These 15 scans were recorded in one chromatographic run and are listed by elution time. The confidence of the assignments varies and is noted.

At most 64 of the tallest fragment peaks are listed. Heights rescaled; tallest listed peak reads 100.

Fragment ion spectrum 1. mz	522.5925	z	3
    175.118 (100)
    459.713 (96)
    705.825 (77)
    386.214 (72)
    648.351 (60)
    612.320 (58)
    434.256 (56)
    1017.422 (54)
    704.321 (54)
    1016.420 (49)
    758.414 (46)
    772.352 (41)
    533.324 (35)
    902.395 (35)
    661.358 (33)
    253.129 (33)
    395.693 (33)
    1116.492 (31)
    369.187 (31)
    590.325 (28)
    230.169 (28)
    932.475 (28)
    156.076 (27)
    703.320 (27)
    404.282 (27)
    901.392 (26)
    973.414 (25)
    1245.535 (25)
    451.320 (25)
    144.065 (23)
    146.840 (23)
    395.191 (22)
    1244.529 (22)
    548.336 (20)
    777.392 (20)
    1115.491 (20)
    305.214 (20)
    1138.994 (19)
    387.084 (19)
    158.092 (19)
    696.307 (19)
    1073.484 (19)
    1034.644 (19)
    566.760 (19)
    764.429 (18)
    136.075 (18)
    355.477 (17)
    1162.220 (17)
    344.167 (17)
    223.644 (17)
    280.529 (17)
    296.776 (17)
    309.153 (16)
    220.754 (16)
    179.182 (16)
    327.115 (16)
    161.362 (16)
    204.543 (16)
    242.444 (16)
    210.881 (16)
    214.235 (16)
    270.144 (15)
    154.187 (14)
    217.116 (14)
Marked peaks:
y1	175.118
y3	386.214
y6²⁺	395.191
y7²⁺	459.713
y9²⁺	566.760
b1	434.256
b2	533.324
b3	648.351
b4	777.392
y1-NH3	158.092
y3-NH3	369.187
y5-NH3	612.320
y6-NH3	772.352
y7-NH3	901.392
y8-NH3	1016.420
y9-NH3	1115.491
tag ion	305.214
y8-NH3 iso1	1017.422
Ranking: {"[+304.2071]-EVDEC[+57.0215]SRPNR": "99%"}
Explained intensity: 42%
Backbone bonds with an ion: 6 of 9

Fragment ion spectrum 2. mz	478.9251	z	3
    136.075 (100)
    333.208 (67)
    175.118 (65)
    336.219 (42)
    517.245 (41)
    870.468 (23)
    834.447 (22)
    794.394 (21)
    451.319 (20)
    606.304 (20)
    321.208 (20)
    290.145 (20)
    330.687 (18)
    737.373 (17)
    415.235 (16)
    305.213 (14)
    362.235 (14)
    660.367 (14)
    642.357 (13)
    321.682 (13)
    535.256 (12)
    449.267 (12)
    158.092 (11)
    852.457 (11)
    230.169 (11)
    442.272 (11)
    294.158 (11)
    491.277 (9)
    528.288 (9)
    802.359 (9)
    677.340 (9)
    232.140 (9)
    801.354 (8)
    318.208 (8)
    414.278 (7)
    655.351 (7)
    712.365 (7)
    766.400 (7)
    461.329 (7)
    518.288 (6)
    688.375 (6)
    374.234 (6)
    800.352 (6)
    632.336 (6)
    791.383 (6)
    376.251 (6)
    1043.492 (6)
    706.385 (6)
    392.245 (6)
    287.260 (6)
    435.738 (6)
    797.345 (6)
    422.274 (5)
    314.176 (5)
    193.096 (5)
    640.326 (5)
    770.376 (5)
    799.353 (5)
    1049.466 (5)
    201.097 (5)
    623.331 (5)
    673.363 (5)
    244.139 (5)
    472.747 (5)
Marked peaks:
y1	175.118
y2	290.145
y7²⁺	415.235
y8²⁺	472.747
b1	376.251
b2	491.277
b3	606.304
b4	677.340
b5	791.383
y1-NH3	158.092
y4-NH3	528.288
tag ion	305.213
Ranking: {"[+304.2071]-ADDANVVRDR": "99%"}
Explained intensity: 21%
Backbone bonds with an ion: 7 of 9

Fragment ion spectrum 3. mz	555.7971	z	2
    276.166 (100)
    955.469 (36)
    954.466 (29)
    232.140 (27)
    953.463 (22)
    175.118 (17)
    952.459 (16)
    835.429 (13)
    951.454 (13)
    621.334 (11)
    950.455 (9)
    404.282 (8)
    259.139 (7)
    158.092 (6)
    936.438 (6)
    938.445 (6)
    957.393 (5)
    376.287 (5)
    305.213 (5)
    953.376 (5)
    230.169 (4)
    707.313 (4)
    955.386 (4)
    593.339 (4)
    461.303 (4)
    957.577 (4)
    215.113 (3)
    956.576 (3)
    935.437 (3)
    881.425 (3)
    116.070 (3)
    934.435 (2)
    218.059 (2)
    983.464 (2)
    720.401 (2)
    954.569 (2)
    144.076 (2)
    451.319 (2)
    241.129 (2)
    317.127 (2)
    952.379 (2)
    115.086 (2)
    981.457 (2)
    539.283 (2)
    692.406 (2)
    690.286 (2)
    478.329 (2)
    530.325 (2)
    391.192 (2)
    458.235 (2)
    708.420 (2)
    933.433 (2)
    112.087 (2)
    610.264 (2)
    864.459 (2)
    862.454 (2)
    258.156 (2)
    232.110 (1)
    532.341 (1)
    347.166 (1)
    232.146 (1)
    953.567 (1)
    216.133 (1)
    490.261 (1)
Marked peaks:
y1	175.118
y2	276.166
y3	391.192
y4	490.261
y6	707.313
b1	404.282
b2	461.303
b3	621.334
b4	720.401
b5	835.429
y1-NH3	158.092
y2-H2O	258.156
y2-NH3	259.139
y6-NH3	690.286
a1	376.287
a3	593.339
a4	692.406
int GC[+57.0215]	218.059
int GC[+57.0215]V	317.127
imm(R-NH3)	112.087
tag ion	305.213
Ranking: {"[+304.2071]-VGC[+57.0215]VDTR": "99%"}
Explained intensity: 45%
Backbone bonds with an ion: 6 of 6

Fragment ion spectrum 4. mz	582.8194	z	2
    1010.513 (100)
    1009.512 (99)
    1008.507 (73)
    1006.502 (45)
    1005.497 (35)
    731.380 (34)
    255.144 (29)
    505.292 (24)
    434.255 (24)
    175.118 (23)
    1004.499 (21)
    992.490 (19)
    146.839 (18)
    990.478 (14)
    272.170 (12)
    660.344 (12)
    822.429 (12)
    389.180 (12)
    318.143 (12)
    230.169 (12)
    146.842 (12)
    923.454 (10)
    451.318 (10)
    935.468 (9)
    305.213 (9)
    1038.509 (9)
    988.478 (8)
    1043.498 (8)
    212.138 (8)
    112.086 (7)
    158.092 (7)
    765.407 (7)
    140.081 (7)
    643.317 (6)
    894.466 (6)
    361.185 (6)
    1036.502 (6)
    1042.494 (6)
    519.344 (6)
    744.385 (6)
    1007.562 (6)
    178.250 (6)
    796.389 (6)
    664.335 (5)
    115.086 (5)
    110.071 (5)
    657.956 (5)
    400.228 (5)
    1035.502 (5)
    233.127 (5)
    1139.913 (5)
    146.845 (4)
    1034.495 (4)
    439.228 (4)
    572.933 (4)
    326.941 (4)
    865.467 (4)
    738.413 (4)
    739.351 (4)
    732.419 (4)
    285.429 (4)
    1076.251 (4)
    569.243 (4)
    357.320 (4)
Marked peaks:
y1	175.118
y2	272.170
y4	400.228
y6	660.344
y7	731.380
b1	434.255
b2	505.292
b4	765.407
b5	822.429
y1-NH3	158.092
y2-NH3	255.144
y6-NH3	643.317
int PYG	318.143
int APYG	389.180
imm(R-NH3)	112.086
tag ion	305.213
Ranking: {"[+304.2071]-EAPYGAPR": "98%"}
Explained intensity: 26%
Backbone bonds with an ion: 6 of 7

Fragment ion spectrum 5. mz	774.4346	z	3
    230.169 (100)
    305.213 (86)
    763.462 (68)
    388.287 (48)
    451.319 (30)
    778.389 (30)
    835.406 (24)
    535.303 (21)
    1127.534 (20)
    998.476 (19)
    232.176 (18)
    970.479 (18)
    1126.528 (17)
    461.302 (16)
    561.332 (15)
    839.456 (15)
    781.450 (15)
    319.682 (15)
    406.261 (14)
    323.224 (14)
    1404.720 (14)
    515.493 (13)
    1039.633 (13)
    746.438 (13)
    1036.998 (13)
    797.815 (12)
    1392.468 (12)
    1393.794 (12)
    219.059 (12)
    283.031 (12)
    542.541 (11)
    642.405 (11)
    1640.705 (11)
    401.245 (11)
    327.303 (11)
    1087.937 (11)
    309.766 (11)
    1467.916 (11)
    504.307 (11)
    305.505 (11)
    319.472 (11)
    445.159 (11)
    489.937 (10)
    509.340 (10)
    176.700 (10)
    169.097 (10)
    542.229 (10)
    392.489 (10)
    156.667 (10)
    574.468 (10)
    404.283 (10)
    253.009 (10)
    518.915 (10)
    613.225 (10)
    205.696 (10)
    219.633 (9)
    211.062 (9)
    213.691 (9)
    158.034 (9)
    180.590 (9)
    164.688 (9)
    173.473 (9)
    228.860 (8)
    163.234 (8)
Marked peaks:
y1	451.319
y4	763.462
b1	406.261
b2	535.303
b4	778.389
b5	835.406
b6	998.476
b7	1126.528
y4-NH3	746.438
a6	970.479
int GYQK[+304.2071]	781.450
tag ion	305.213
b7 iso1	1127.534
Ranking: {"[+304.2071]-TEQDGYQK[+304.2071]PTNK[+304.2071]": "99%"}
Explained intensity: 35%
Backbone bonds with an ion: 8 of 11

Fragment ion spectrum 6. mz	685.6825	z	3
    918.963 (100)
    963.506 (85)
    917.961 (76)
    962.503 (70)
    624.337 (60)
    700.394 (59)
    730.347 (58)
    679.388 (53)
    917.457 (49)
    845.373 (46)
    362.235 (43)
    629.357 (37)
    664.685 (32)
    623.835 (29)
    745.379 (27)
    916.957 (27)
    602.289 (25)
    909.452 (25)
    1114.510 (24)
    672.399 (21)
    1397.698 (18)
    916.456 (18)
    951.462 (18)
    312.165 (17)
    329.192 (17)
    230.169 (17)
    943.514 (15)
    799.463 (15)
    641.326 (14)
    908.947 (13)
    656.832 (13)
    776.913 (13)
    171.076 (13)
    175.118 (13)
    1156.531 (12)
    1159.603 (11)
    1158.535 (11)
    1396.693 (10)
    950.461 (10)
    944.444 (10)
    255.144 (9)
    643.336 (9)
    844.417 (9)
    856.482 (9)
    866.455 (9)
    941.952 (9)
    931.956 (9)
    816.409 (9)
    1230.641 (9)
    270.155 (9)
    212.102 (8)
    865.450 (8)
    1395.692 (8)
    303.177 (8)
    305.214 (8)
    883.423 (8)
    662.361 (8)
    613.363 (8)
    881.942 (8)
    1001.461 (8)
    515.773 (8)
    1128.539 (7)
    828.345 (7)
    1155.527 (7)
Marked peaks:
y1	175.118
y3	329.192
b1	362.235
b5	745.379
b6	816.409
b11²⁺	656.832
y2-NH3	255.144
y3-NH3	312.165
y7-CH4SO	679.388
y9-CH4SO	865.450
y10-CH4SO	962.503
b16-H2O²⁺	883.423
b17-H2O²⁺	931.956
tag ion	305.214
Ranking: {"[+304.2071]-GPNGDAGRPGEPGLM[+15.9949]GPR": "85%"}
Explained intensity: 21%
Backbone bonds with an ion: 6 of 17

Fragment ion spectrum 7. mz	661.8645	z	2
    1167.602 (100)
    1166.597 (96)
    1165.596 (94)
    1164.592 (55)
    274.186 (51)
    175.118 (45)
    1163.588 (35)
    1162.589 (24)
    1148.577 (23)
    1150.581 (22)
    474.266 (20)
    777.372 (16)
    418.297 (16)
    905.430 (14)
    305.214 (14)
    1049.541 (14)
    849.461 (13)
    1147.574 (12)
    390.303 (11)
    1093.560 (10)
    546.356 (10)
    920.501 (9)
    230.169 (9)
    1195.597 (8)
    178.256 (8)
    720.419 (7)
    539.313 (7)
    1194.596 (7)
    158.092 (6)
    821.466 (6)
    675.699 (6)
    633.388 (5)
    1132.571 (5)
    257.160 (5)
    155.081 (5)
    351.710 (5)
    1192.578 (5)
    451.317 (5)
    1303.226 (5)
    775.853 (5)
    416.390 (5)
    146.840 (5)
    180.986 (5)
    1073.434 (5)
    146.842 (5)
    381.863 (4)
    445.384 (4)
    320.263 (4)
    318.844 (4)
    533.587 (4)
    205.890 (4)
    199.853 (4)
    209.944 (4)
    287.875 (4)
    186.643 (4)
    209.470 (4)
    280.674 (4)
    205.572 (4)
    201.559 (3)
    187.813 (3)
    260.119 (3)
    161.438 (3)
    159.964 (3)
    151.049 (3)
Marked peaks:
y1	175.118
y2	274.186
y4	474.266
y7	777.372
y8	905.430
b1	418.297
b2	546.356
b3	633.388
b4	720.419
b5	849.461
b6	920.501
b7	1049.541
y1-NH3	158.092
y2-NH3	257.160
a1	390.303
a5	821.466
tag ion	305.214
Ranking: {"[+304.2071]-LQSSEAEVR": "99%"}
Explained intensity: 29%
Backbone bonds with an ion: 8 of 8

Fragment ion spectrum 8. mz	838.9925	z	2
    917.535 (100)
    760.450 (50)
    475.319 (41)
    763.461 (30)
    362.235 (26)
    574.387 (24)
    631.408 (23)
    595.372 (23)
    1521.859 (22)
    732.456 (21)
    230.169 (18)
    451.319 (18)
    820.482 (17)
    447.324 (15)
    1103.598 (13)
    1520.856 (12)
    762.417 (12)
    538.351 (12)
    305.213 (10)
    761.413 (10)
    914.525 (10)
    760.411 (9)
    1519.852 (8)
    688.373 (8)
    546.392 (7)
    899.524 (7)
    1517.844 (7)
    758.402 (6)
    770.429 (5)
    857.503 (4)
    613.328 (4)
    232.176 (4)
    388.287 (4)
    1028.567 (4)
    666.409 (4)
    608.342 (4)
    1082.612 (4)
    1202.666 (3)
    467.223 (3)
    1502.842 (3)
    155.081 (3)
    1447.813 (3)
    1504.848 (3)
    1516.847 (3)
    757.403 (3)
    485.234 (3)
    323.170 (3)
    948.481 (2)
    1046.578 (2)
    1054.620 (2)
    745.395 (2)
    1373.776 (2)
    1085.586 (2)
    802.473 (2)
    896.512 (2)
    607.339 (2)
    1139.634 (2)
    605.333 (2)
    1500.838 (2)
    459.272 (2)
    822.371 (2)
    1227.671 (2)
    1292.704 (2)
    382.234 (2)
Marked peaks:
y1	451.319
y2	538.351
y3	595.372
y4	666.409
y5	763.461
y6	820.482
y7	917.535
y7²⁺	459.272
y8	1046.578
y9	1103.598
y10	1202.666
b1	362.235
b2	475.319
b3	574.387
b4	631.408
b5	760.450
b6	857.503
b7	914.525
b9	1082.612
b10	1139.634
y6-H2O	802.473
y7-H2O	899.524
y8-H2O	1028.567
y9-H2O	1085.586
b7-H2O	896.512
a2	447.324
a3	546.392
a5	732.456
a9	1054.620
int PG	155.081
int PGPA	323.170
int PGPAGS	467.223
tag ion	305.213
Ranking: {"[+304.2071]-GLVGEPGPAGSK[+304.2071]": "99%"}
Explained intensity: 74%
Backbone bonds with an ion: 11 of 11

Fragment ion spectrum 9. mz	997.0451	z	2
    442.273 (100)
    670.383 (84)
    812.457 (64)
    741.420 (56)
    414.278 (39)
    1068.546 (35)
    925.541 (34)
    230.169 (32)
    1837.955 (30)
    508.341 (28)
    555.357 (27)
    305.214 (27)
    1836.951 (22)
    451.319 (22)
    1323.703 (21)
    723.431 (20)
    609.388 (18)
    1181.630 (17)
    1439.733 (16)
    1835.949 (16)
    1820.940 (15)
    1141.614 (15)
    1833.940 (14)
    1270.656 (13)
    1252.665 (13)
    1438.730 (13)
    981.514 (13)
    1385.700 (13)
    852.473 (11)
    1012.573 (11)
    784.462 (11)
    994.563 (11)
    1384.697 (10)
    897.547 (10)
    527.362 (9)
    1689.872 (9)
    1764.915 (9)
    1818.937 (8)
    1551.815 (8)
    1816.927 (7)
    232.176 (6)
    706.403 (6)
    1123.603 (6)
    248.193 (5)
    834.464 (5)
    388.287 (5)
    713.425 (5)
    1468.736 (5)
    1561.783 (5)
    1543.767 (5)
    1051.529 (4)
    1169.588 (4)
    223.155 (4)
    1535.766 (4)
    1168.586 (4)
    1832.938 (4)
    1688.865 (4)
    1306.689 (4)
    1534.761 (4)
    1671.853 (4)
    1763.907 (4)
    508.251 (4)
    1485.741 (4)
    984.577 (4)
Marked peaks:
y1	451.319
y2	508.341
y3	609.388
y4	723.431
y5	852.473
y6	981.514
y7	1068.546
y8	1181.630
y9	1252.665
y10	1323.703
y11	1438.730
y12	1551.815
b1	442.273
b2	555.357
b3	670.383
b4	741.420
b5	812.457
b6	925.541
b7	1012.573
b8	1141.614
b9	1270.656
b10	1384.697
b11	1485.741
y4-NH3	706.403
y5-H2O	834.464
y7-NH3	1051.529
y10-NH3	1306.689
b7-H2O	994.563
b8-H2O	1123.603
a1	414.278
a2	527.362
a4	713.425
a5	784.462
a6	897.547
a7	984.577
tag ion	305.214
b10 iso1	1385.700
y11 iso1	1439.733
Ranking: {"[+304.2071]-HIDAALSEENTGK[+304.2071]": "99%"}
Explained intensity: 78%
Backbone bonds with an ion: 12 of 12

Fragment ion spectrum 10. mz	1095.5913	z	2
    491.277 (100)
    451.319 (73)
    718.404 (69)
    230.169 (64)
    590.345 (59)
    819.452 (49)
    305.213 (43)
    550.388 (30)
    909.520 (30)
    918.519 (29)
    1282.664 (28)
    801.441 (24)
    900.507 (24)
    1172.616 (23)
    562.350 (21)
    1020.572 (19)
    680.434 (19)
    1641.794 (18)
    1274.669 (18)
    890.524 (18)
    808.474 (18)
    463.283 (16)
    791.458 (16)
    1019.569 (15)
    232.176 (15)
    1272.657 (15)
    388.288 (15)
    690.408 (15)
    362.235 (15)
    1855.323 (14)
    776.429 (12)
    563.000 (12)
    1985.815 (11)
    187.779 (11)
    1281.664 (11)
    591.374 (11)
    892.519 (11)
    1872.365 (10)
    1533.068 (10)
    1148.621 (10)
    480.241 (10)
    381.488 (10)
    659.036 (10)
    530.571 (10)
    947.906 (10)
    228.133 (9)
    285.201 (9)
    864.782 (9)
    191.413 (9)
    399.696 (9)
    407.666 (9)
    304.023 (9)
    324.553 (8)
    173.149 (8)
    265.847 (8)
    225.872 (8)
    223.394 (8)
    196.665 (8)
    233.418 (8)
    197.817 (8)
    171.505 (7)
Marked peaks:
y1	451.319
y2	550.388
y4	808.474
y5	909.520
y8	1272.657
b1	362.235
b2	491.277
b3	590.345
b4	718.404
b5	819.452
b6	918.519
b7	1019.569
b9	1281.664
b5-H2O	801.441
b6-H2O	900.507
b8-H2O	1148.621
a2	463.283
a3	562.350
a4	690.408
a5	791.458
a6	890.524
int VQ	228.133
tag ion	305.213
b7 iso1	1020.572
Ranking: {"[+304.2071]-GEVQTVTFDTEEVK[+304.2071]": "99%"}
Explained intensity: 61%
Backbone bonds with an ion: 11 of 13

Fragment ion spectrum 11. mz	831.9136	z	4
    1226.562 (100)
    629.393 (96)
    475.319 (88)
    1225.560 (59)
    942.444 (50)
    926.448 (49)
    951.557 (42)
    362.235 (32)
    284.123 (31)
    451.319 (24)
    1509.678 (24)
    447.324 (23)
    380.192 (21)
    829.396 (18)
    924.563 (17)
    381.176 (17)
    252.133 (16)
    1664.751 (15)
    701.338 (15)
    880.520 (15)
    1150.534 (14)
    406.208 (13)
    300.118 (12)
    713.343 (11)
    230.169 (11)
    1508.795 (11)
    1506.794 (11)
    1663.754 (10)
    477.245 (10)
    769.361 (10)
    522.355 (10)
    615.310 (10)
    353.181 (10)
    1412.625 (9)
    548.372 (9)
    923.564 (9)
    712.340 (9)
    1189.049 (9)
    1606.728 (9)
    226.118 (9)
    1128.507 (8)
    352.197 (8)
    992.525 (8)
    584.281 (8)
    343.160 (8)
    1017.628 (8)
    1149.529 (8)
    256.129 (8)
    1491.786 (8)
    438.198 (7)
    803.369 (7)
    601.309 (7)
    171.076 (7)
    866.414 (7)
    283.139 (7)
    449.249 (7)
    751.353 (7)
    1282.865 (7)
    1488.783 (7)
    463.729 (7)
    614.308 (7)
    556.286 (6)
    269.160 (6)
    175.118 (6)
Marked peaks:
y1	175.118
y6	614.308
y7	701.338
y9	829.396
y10	942.444
y12	1128.507
y13	1225.560
y17²⁺	803.369
b1	362.235
b2	475.319
b4	629.393
b7	880.520
b8	951.557
a2	447.324
a8	923.564
int P[+15.9949]G	171.076
int PQ	226.118
int PGP	252.133
int GPQ	283.139
int PGE	284.123
int GEP[+15.9949]	300.118
int PGPQ	380.192
int PPGE	381.176
int PGPPG	406.208
int PGEPG	438.198
int PGPPGA	477.245
int PGPQGF	584.281
Ranking: {"[+304.2071]-GLPGPPGAPGPQGFQGPPGEPGEP[+15.9949]GASGPMGPR": "60%", "[+304.2071]-GLPGPPGAPGPQGFQGPPGEP[+15.9949]GEPGASGPMGPR": "25%"}

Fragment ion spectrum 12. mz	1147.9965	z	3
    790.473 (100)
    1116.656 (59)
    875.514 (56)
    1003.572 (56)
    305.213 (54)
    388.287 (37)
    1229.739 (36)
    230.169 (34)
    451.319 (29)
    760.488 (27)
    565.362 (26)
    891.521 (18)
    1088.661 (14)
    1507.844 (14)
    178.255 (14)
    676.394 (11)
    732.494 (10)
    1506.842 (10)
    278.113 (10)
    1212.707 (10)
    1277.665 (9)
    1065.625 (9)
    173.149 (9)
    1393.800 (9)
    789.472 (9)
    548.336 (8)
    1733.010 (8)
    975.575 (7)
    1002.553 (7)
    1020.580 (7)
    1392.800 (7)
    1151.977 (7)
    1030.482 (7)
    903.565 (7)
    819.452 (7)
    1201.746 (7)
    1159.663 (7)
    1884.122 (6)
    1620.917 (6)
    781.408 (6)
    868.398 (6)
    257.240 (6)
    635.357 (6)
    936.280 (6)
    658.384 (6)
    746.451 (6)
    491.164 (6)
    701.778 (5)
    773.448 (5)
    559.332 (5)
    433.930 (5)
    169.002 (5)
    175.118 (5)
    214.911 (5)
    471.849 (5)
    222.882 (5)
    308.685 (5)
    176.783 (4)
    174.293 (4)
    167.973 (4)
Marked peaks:
y1	451.319
y2	565.362
y4	790.473
y5	891.521
y8	1277.665
b4	760.488
b5	875.514
b6	1003.572
b7	1116.656
b8	1229.739
b9	1392.800
b10	1506.842
b12	1733.010
y2-NH3	548.336
y3-NH3	676.394
y4-NH3	773.448
y6-NH3	1002.553
b8-NH3	1212.707
a4	732.494
a6	975.575
a7	1088.661
a8	1201.746
int YN	278.113
int LK[+304.2071]DQ	789.472
int K[+304.2071]EEQ	819.452
tag ion	305.213
b9 iso1	1393.800
b10 iso1	1507.844
Ranking: {"[+42.0106]-ATLK[+304.2071]DQLIYNLLK[+304.2071]EEQTPQNK[+304.2071]": "99%"}
Explained intensity: 71%
Backbone bonds with an ion: 13 of 20

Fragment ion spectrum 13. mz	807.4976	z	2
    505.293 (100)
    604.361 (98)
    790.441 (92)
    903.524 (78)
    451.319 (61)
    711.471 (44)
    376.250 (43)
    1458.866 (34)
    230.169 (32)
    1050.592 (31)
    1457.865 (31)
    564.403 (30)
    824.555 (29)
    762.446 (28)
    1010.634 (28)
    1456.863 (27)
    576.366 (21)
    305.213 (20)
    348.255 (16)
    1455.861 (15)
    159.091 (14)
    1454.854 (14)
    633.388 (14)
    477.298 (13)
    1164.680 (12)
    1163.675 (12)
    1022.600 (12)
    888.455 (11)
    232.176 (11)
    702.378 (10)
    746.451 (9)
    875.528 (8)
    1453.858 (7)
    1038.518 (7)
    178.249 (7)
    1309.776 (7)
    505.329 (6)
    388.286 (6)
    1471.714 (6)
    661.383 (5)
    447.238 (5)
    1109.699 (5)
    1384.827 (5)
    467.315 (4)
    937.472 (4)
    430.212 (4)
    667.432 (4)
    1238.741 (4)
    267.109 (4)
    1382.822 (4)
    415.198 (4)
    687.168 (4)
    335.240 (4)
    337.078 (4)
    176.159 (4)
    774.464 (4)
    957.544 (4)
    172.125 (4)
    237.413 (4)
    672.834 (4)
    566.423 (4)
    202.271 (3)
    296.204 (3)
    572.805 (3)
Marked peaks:
y1	451.319
y2	564.403
y3	711.471
y4	824.555
y5	1010.634
y6	1109.699
y7	1238.741
b1	376.250
b2	505.293
b3	604.361
b4	790.441
b5	903.524
b6	1050.592
b7	1163.675
a1	348.255
a2	477.298
a3	576.366
a4	762.446
a5	875.528
a6	1022.600
int EVW	415.198
int WLF	447.238
imm(W)	159.091
tag ion	305.213
b7 iso1	1164.680
Ranking: {"[+304.2071]-AEVWLFLK[+304.2071]": "99%"}
Explained intensity: 71%
Backbone bonds with an ion: 7 of 7

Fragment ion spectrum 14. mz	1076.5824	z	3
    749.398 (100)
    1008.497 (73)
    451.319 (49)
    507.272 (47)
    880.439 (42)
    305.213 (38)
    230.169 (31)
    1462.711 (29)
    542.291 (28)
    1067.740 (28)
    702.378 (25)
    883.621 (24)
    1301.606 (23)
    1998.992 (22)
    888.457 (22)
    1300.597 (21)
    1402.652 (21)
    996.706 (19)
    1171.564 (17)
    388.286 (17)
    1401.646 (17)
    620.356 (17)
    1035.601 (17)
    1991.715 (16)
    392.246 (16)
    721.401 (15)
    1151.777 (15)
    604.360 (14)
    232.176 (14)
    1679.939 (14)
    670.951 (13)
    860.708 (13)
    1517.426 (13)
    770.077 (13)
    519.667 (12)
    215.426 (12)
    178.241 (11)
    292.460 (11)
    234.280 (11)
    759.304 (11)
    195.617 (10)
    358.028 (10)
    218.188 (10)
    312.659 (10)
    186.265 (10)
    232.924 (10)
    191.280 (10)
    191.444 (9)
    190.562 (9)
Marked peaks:
y1	451.319
y2	883.621
y3	996.706
y4	1067.740
b1	392.246
b2	507.272
b3	620.356
b4	749.398
b5	880.439
b6	1008.497
b7	1171.564
b8	1300.597
b9	1401.646
a4	721.401
tag ion	305.213
b8 iso1	1301.606
b9 iso1	1402.652
Ranking: {"[+304.2071]-SDLEMQYETLQEELM[+15.9949]ALK[+304.2071]K[+304.2071]": "99%"}
Explained intensity: 55%
Backbone bonds with an ion: 13 of 18

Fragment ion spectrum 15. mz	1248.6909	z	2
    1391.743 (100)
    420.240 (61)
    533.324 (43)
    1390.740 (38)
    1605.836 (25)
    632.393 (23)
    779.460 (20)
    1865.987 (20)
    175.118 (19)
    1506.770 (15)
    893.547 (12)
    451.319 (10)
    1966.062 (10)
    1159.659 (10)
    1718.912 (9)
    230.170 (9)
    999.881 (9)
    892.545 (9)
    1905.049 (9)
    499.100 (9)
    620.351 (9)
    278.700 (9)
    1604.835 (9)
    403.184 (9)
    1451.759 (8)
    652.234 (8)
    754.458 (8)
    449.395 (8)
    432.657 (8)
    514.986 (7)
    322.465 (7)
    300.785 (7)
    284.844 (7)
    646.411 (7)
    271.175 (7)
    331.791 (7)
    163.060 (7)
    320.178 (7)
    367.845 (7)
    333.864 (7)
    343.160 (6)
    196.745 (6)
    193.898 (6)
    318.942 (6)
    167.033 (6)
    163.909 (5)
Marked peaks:
y1	175.118
y5	620.351
y11	1159.659
y14	1390.740
y16	1604.835
b1	420.240
b2	533.324
b3	632.393
b4	779.460
b5	892.545
y2-NH3	271.175
Ranking: {"[+304.2071]-DIVFLVDGSSALGLANFNAIR": "90%"}
Explained intensity: 38%
Backbone bonds with an ion: 9 of 20

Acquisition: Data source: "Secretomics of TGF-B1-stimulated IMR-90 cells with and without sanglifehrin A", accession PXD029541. Organism of origin: Homo sapiens. The study asks whether the natural product sanglifehrin A, which targets the collagen chaperone cyclophilin B, reduces collagen secretion by activated myofibroblasts. The secreted proteins of TGF-beta1-stimulated IMR-90 lung fibroblasts, with and without sanglifehrin A, were profiled by TMT-labelled quantitative proteomics. Each run holds a fraction of one multiplexed pool. The sample: strain: IMR-90; material: lung fibroblast culture supernatant (secretome); method: TMT multiplexed, Orbitrap Fusion Lumos; extract: tryptic peptides. The sample was digested using trypsin.